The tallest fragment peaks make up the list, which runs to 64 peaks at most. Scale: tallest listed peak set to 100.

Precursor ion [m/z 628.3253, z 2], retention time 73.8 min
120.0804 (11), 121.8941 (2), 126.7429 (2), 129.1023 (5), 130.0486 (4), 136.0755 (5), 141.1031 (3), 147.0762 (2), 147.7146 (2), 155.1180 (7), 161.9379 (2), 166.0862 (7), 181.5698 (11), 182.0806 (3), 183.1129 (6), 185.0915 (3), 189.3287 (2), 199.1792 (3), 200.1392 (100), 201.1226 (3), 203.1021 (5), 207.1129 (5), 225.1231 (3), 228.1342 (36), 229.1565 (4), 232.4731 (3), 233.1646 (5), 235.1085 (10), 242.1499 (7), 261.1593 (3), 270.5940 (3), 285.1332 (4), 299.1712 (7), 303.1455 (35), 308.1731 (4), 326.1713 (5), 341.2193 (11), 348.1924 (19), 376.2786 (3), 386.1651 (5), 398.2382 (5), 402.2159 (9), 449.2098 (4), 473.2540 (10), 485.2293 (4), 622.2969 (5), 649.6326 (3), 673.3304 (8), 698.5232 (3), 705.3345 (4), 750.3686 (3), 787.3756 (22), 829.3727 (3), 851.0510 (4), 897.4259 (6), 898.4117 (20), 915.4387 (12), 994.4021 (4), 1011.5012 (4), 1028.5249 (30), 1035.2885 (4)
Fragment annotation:
| m/z | ion |
|---|---|
| 200.1392 | a2 |
| 228.1342 | b2 |
| 303.1455 | y2 |
| 1028.5249 | y9 |
| 787.3756 | y7 |
| 898.4117 | y8-NH3 |
| 915.4387 | y8 |
| 341.2193 | b3 |
| 120.0804 | Imm-F |
| 473.2540 | y4 |
| 402.2159 | y3 |
| 673.3304 | y6 |
| 166.0862 | y1 |
| 242.1499 | int. IQ |
| 897.4259 | y8-H2O |
| 386.1651 | int. NAEA |
| 285.1332 | y2-H2O |
| 1011.5012 | y9-NH3 |
| 308.1731 | int. AVH |
| 449.2098 | y8-H2O++ |
Proposed peptide: NIIQNAEAVHF
Probability correct: 99%
Mass error: +0.3 ppm
Bond coverage: 8 of 10
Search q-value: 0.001
Protein: 4-aminobutyrate aminotransferase, mitochondrial (ABAT, P80404)
Residues: 63-73
Species: Homo sapiens
Precursor neutral mass: 1254.636 Da

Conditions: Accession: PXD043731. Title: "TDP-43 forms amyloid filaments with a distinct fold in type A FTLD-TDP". The sample material stems from Homo sapiens. Peptides were generated by digestion with chymotrypsin. Acquired on Orbitrap Eclipse with HCD.